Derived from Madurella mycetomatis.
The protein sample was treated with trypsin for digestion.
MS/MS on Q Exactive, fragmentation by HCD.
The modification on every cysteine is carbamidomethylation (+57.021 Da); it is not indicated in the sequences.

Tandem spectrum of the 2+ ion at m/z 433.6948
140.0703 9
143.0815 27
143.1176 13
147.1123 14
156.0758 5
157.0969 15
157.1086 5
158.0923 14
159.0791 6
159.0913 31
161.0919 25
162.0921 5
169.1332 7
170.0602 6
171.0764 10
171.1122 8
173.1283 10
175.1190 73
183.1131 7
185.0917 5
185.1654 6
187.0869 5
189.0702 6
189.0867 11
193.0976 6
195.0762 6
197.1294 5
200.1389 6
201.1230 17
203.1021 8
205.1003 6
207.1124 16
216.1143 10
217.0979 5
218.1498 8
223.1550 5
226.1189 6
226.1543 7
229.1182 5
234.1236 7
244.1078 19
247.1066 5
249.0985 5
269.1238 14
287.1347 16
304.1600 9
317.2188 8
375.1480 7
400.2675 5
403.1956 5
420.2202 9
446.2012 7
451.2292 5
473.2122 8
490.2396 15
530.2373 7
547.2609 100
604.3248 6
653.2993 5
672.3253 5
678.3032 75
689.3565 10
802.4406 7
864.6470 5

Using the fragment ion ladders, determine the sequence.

Neutral precursor mass: 865.375 Da, from m/z 433.6948 at charge 2+.

Series: y; read from: C-terminus; start: water plus a proton (19.018):
y1 175.1190: +156.1012 = R
y2 304.1600: +129.0410 = E
y3 490.2396: +186.0796 = W
y4 547.2609: +57.0213 = G
y5 678.3032: +131.0423 = M
Remainder from the last y ion to MH+: 188.08 = a gap that fits G + M, or S + T (order open)

These steps get as far as {188.08}MGWER, leaving the gaps open.

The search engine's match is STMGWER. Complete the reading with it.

ST weighs 188.080, for the gap of 188.08.
Total: 865.375 Da calculated, 865.375 Da from the precursor.

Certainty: 99%
Peak labels: 175.1190 = y1, 304.1600 = y2, 490.2396 = y3, 547.2609 = y4, 678.3032 = y5, 189.0867 = b2, 157.1086 = y1-18, 158.0923 = y1-17, 287.1347 = y2-17, 473.2122 = y3-17, 530.2373 = y4-17, 171.0764 = b2-18, 161.0919 = a2, 189.0702 = MG internal, 216.1143 = GW-28 internal, 244.1078 = GW internal, 375.1480 = MGW internal, 159.0913 = imm. W